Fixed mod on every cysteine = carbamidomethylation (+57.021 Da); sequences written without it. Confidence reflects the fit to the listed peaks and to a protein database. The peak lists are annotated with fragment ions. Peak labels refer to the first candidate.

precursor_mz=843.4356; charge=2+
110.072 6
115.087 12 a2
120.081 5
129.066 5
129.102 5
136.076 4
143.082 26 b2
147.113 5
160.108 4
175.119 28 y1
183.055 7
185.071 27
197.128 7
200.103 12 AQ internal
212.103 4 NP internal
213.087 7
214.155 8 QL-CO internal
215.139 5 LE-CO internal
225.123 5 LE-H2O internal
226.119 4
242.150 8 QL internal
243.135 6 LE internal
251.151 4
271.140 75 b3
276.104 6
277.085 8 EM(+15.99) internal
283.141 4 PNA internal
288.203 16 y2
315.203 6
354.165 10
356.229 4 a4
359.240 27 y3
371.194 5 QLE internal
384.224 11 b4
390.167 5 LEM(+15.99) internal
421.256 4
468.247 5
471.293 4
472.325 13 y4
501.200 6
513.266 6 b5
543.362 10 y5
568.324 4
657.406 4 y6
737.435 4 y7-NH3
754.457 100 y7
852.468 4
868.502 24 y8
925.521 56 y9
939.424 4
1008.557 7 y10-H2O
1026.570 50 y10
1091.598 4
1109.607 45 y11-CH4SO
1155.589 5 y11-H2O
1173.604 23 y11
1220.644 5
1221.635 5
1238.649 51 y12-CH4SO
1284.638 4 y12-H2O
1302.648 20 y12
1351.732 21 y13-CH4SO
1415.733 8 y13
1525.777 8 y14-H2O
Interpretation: AAQLEM(+15.99)TGNPNALALR, secure, 99%
Modifications: oxidation on M6
Chemical formula: C70H120N22O24S
Theoretical neutral mass: 1684.8567 Da
Precursor mass error: -0.0 ppm
Bonds covered: 14 of 15
Observed mass: 1684.857 Da
Specificity: one end was not made by the enzyme

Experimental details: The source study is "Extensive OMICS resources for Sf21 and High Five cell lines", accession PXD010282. Species in the dataset: Spodoptera frugiperda and Trichoplusia ni. Experimental condition: strain: Sf21; material: cells; extract: tryptic peptides, high pH reversed-phase prefractionated; method: MaxQuant Andromeda peak list, HCD FTMS. Protein digestion was performed with trypsin. Processing: isotope clusters collapsed and converted to charge 1; other peaks left as measured.